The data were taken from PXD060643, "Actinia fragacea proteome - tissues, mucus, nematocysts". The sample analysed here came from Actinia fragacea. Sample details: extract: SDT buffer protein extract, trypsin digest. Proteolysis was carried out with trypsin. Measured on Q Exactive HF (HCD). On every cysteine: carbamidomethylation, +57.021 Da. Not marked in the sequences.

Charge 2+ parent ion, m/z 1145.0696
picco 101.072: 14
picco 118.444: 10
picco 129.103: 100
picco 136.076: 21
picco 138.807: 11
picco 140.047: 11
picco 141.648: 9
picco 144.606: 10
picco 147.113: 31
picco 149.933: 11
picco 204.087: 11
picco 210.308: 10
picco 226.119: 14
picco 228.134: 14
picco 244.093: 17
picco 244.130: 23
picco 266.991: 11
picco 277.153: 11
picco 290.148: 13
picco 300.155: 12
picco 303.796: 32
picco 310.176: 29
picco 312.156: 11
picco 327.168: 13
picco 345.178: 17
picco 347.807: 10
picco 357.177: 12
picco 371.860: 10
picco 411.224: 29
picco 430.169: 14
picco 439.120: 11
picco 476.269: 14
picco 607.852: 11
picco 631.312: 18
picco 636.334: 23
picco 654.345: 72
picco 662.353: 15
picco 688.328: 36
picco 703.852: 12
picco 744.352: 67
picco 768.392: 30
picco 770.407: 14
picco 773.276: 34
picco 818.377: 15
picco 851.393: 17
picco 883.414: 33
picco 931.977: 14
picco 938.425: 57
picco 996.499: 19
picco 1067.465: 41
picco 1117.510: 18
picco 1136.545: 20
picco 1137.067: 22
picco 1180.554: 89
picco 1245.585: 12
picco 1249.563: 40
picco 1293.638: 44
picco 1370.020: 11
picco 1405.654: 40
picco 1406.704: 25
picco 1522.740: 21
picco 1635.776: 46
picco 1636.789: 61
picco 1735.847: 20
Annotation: 101.072 is immonium Q; 129.103 is y1-H2O; 136.076 is immonium Y; 147.113 is y1; 244.130 is internal-DK; 310.176 is y2; 312.156 is b3; 327.168 is internal-TDK-H2O; 345.178 is internal-TDK; 411.224 is y3; 631.312 is y5; 636.334 is b6-H2O; 654.345 is b6; 688.328 is y6; 768.392 is b7; 851.393 is y7; 883.414 is b8; 931.977 is y16++; 938.425 is y8; 996.499 is b9; 1067.465 is y9; 1136.545 is precursor-NH3++; 1180.554 is y10; 1293.638 is y11; 1406.704 is y12; 1635.776 is y14; 1636.789 is y14 M+1
Proposed peptide: (pyro)-QVTDKVNDLILESYGGYTYK 0.99
Modified residues: cyclisation to pyroglutamate on the N-terminus | Chemical formula: C104H157N23O35 | Calculated mass: 2288.1212 Da | Error: +1.5 ppm | Intensity explained: 60% | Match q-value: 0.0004 | Protein match: Amine oxidase (LOC116308551, A0A6P8J5B0) | Precursor neutral mass: 2288.125 Da